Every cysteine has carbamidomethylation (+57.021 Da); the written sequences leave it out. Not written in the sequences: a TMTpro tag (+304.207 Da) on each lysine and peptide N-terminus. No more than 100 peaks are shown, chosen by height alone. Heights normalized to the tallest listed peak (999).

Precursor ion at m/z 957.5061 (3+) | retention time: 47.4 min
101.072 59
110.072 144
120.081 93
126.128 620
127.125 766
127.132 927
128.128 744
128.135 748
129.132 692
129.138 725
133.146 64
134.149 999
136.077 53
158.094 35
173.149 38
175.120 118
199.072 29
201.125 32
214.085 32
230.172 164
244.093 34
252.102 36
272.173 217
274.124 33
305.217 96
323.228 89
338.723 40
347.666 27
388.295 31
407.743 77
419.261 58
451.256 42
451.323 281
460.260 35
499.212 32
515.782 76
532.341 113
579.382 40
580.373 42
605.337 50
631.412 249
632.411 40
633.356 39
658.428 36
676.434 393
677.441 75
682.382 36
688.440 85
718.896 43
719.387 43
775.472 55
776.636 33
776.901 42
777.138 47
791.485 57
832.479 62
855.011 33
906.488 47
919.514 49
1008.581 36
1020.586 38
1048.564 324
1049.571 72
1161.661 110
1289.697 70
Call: NLVGSGSEIQFLSEAQDDPQK [secure, 99%]
Modified residues: only the fixed ones
Molecular formula: C112[13C]14H202N28[15N]4O43
Theoretical neutral mass: 2869.4955 Da
Error: +0.4 ppm
Order taken from the database: F11-Q16
Peak identities: reporter ion (134.149), reporter ion (127.132), reporter ion (127.125), reporter ion (128.135), reporter ion (128.128), reporter ion (129.138), reporter ion (129.132), reporter ion (126.128), y3 (676.434), b8 (1048.564), y1 (451.323), b3 (631.412), b2 (532.341), b9 (1161.661), tag ion (305.217), immonium F (120.081), b4 (688.440), y3 iso1 (677.441), b8 iso1 (1049.571), b10 (1289.697), reporter ion (133.146), b6 (832.479), immonium Q (101.072), b1 (419.261), b5 (775.472), b7 (919.514), y5 (906.488), y2 (579.382), y3^2 (338.723), b3 iso1 (632.411), y3-H2O (658.428), internal-QD (244.093), internal-LS (201.125)

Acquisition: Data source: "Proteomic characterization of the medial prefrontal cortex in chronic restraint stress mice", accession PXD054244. This sample is of Mus musculus origin. Proteolysis was carried out with trypsin. What were the spectra measured on? Orbitrap Fusion Lumos.